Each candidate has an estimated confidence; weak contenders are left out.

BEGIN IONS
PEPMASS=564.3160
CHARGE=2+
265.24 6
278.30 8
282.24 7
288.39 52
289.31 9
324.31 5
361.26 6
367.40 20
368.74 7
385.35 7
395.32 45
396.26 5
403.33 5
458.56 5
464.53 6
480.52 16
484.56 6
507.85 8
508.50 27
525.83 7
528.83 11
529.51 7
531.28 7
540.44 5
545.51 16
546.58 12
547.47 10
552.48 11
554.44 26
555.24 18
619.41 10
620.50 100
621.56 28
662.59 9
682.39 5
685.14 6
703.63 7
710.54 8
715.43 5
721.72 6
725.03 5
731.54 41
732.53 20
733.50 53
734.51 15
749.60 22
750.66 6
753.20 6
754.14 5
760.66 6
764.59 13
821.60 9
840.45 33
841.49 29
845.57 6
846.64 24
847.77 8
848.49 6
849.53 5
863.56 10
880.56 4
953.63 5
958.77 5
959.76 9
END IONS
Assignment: APLLIGC[Carbamidomethyl]DLR, probability 0.50; else APLLLGC[Carbamidomethyl]DIR, probability 0.50
Mass alone cannot separate the I and L versions.
Precursor neutral mass: 1126.617 Da
Ions assigned, taking the likeliest candidate: 282.24 -> b3; 288.39 -> y2; 367.40 -> a4 or y6²⁺; 385.35 -> y3-H2O; 395.32 -> b4; 396.26 -> b4 M+1; 403.33 -> y3; 480.52 -> y8²⁺ or a5; 508.50 -> b5; 620.50 -> y5; 621.56 -> y5 M+1; 715.43 -> y6-H2O; 733.50 -> y6; 734.51 -> y6 M+1; 840.45 -> b8; 846.64 -> y7; 847.77 -> y7 M+1; 953.63 -> b9; 959.76 -> y8

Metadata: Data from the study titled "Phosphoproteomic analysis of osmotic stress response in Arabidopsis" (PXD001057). Origin (species): Arabidopsis thaliana. Experimental condition: strain: Columbia-0; genotype: wild type; time: 10 d growth, 5 min treatment; medium: modified Murashige and Skoog liquid medium with 1% sucrose; extract: soluble fraction, phosphopeptides enriched by TiO2; fraction: SCX fraction 7. Instrument for these spectra: LTQ Orbitrap. MS2 resolution: low (0.5 m/z tolerance).